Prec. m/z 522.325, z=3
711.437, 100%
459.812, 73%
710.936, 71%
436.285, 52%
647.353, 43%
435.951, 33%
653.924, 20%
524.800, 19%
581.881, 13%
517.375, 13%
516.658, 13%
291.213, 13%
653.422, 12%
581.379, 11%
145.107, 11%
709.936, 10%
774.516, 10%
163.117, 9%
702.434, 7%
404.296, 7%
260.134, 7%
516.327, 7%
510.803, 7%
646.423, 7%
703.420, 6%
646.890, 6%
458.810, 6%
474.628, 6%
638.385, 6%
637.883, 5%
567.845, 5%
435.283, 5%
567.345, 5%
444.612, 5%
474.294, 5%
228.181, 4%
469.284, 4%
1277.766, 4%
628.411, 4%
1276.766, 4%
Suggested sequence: (itraq4)-DK(itraq4)DK(itraq4)ELLK(itraq4)
How sure: very likely
Other possibilities: none
Molecular formula: C59[13C]12H125N15[15N]4O19
Calculated mass: 1563.9683 Da
Intensity explained: 51%
Backbone bonds with an ion: 6 of 7
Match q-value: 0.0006
Protein match: Ubiquitin-like domain-containing CTD phosphatase 1 (UBLCP1, Q8WVY7)
Position in protein: 279-286
Neutral mass: 1563.953 Da
Order taken from the database: K2-D3
Explained peaks: [(145.11, "cleaved tag"), (260.13, "b1"), (291.21, "y1"), (404.30, "y2"), (435.95, "y7(3+)"), (436.29, "y7(3+) isotope"), (459.81, "y5(2+)"), (516.33, "p-H2O(3+)"), (517.38, "y3"), (524.80, "b5(2+)"), (628.41, "y4-H2O"), (637.88, "b7(2+)"), (638.39, "b7(2+) isotope"), (646.42, "y4"), (647.35, "b3"), (653.42, "y7(2+)"), (653.92, "y7(2+) isotope")]

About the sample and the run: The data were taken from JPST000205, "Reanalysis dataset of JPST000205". Sample species: Homo sapiens. The proteins had been digested by trypsin. Instrument | LTQ Orbitrap Velos.